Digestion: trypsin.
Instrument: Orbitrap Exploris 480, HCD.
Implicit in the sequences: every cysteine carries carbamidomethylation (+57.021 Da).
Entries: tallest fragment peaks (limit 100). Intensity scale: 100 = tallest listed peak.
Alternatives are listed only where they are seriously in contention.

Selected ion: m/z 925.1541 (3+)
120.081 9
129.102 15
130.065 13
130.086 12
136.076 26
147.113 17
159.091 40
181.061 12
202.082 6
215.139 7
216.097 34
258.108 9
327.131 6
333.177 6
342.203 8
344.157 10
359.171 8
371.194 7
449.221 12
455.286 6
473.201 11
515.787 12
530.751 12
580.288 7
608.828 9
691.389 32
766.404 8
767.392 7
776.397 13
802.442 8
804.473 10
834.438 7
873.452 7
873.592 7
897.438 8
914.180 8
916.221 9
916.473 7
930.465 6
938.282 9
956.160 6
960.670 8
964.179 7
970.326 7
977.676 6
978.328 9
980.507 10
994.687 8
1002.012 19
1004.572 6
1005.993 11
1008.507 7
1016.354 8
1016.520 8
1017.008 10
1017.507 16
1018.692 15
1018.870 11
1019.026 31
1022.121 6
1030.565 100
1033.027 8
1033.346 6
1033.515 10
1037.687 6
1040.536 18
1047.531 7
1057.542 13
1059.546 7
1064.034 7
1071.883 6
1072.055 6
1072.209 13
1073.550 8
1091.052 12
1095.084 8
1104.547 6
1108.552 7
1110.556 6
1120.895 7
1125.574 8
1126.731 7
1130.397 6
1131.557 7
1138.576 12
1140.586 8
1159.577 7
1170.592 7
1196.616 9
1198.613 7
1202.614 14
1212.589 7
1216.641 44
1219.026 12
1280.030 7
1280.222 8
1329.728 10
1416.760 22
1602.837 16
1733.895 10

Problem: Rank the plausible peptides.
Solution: SQQELLLDLMWSIWPELPAYGRK
Assignment confidence: near certain

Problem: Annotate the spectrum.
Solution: {"129.102": "y1-H2O+", "130.086": "y1-NH3+", "136.076": "immonium Y", "147.113": "y1+", "159.091": "immonium W", "216.097": "b2+", "327.131": "b3-NH3+", "342.203": "LLD internal", "344.157": "b3+", "371.194": "QEL internal", "455.286": "LLLD internal", "473.201": "b4+", "515.787": "y9++", "608.828": "y10++", "691.389": "y6+", "804.473": "y7+", "1030.565": "y9+", "1216.641": "y10+", "1329.728": "y11+", "1416.760": "y12+", "1602.837": "y13+", "1733.895": "y14+"}

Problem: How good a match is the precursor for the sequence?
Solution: The theoretical m/z is 925.1509, which gives an error of +3.4 ppm.